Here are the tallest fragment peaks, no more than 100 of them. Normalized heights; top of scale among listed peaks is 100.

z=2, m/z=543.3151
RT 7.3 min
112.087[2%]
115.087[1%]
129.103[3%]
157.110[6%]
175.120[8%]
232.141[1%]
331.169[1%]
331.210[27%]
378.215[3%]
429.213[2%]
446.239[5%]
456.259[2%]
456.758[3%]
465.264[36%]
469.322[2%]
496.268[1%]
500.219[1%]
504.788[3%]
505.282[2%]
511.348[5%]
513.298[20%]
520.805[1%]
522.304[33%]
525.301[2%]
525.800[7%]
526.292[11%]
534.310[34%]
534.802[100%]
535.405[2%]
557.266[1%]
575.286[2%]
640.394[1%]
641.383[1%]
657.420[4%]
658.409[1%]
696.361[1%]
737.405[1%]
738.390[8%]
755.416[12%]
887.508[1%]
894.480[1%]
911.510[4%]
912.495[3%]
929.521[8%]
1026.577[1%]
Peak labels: 112.087 is immonium R-NH3; 157.110 is y1-H2O; 175.120 is y1; 232.141 is y2; 331.210 is y3; 378.215 is b6(2+); 429.213 is y4-NH3; 446.239 is y4; 456.259 is b8(2+); 456.758 is b8(2+)+i; 465.264 is y8(2+); 511.348 is b4; 534.310 is precursor-H2O(2+); 534.802 is precursor-NH3(2+); 557.266 is y5-H2O; 575.286 is y5; 640.394 is b5; 737.405 is b6-H2O; 738.390 is b6-NH3; 755.416 is b6; 894.480 is b8-NH3; 911.510 is b8; 912.495 is y8-NH3; 929.521 is y8
Putative IDs: {"RVVREDVGR": "firm, 99%"}
Modified residues: none
Chemical formula: C44H80N18O14
Calculated monoisotopic mass: 1084.6101 Da
Mass error: +5.1 ppm
Explained intensity: 73%
Precursor neutral mass: 1084.616 Da
Order not shown by the fragments: V2-R4

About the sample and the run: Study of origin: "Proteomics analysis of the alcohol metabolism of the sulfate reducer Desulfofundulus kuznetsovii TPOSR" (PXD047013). Source species: Desulfofundulus sp. TPOSR. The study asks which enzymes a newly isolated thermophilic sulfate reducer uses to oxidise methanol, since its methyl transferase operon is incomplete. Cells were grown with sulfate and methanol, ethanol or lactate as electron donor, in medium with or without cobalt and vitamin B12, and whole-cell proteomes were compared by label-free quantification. Conditions of this sample: strain: TPOSR (DSM 110707); genome: GCF_011393055.1; material: cells; treatment: lactate (20 mM) as electron donor; time: mid-exponential phase. The proteins underwent trypsin digestion. Fragment spectra were generated by HCD and measured on Orbitrap Exploris 480.